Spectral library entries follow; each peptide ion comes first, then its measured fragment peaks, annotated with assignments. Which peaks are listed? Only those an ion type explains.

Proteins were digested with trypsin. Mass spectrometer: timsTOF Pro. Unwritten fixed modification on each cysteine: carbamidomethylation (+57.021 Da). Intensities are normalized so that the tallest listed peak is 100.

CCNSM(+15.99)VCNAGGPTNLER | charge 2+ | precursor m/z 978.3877
321.060 45 b2
531.282 37 y4
704.237 38 b6-CH4SO
729.378 29 y6
768.229 46 b6
786.407 78 y7
809.852 43 y15-NH3 2+
843.413 51 y8
914.460 100 y9
928.262 36 b7
946.386 65 p-CH4SO 2+
1287.594 85 y12
1521.660 39 y14
Assignment confidence: secure, 99%